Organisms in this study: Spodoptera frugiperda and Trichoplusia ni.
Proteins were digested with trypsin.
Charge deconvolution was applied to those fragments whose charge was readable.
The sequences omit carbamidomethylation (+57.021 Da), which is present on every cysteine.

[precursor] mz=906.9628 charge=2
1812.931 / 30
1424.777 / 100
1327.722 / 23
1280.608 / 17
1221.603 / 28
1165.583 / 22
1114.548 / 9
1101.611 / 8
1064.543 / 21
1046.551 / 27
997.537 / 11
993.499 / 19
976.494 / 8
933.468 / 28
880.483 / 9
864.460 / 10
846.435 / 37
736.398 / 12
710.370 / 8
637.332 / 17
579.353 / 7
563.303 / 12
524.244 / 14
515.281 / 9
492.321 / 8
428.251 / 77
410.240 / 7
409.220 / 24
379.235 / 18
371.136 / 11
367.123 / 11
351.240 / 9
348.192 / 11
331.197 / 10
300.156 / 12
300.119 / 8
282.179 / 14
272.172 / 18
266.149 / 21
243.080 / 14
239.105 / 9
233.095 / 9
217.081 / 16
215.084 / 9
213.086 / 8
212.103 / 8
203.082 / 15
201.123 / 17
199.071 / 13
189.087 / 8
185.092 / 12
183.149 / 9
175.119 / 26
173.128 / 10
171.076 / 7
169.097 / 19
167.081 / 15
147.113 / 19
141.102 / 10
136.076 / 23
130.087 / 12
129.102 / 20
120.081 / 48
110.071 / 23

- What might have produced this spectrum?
  EMQPPAILSPFSSPPSK
P(correct): 99%
Not ruled out: none close

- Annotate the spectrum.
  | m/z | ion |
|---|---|
| 147.113 | y1 |
| 331.197 | y3 |
| 428.251 | y4 |
| 515.281 | y5 |
| 846.435 | y8 |
| 933.468 | y9 |
| 1046.551 | y10 |
| 1327.722 | y13 |
| 1424.777 | y14 |
| 1064.543 | b10 |
| 129.102 | y1-H2O |
| 130.087 | y1-NH3 |
| 410.240 | y4-H2O |
| 243.080 | b2-H2O |
| 371.136 | b3-H2O |
| 233.095 | a2 |
| 141.102 | int. PA-CO |
| 167.081 | int. SP-H2O |
| 169.097 | int. PA |
| 173.128 | int. LS-CO |
| 185.092 | int. SP |
| 201.123 | int. LS |
| 266.149 | int. PPA |
| 282.179 | int. PAI |
| 379.235 | int. PPAI |
| 492.321 | int. PPAIL |
| 579.353 | int. PPAILS |
| 120.081 | immonium F |

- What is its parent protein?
  Cyclin-T-like isoform X1 (LOC118279530, A0A9R0DIF4, Spodoptera frugiperda), residues 531 to 547; the same sequence is also encoded elsewhere (other genes: 2).

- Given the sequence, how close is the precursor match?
  With a calculated m/z of 906.9637, the error comes to -1.0 ppm.

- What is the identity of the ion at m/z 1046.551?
  The ion observed at m/z 1046.551 is y10. It represents the last 10 residues (LSPFSSPPSK), charge 1+.